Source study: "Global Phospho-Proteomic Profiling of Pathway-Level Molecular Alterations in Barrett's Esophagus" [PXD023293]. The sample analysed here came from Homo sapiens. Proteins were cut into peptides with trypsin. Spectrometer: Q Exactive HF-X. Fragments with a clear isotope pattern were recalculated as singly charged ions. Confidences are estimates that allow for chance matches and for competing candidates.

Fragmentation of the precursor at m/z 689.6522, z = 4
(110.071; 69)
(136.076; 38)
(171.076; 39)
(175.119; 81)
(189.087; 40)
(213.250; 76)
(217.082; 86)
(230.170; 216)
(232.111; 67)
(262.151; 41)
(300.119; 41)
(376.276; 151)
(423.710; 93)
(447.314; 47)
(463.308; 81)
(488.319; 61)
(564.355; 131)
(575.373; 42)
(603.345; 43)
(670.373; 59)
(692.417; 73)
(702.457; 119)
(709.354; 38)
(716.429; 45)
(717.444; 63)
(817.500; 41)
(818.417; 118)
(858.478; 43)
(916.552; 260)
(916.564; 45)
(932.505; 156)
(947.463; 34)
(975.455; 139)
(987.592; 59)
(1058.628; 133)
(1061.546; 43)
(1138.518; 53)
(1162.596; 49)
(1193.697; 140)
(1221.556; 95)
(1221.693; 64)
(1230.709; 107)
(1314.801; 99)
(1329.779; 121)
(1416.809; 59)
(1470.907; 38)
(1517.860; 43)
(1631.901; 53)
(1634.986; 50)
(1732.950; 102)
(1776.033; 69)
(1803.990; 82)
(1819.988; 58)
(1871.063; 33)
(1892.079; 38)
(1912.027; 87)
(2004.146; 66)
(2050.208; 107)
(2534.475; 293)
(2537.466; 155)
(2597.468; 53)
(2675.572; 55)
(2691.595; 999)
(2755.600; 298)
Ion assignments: 136.076 -> imm(Y); 230.170 -> tag ion; 376.276 -> y1; 447.314 -> y2; 575.373 -> y3; 702.457 -> b2; 817.500 -> y5; 916.552 -> b4; 916.564 -> y6; 987.592 -> b5; 1058.628 -> b6; 1193.697 -> a7; 1221.693 -> b7; 1470.907 -> y9-CH4SO; 1776.033 -> b10-CH4SO; 2004.146 -> b12-CH4SO; 2755.600 -> prec
Candidate: (+229.16)-K(+229.16)DVDAAYM(+15.99)NK(+229.16)VELQAK(+229.16)
Posterior probability: 99%
PTMs: a TMT 6/10/11-plex tag on the N-terminus, a TMT 6/10/11-plex tag on K1, oxidation on M8, a TMT 6/10/11-plex tag on K10 and a TMT 6/10/11-plex tag on K16
Precursor mass error: +1.3 ppm
Matched intensity: 29%
Bond coverage: 10 of 15
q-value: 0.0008
Order taken from the database: K1-D2, V3-D4, M8-K10, E12-L13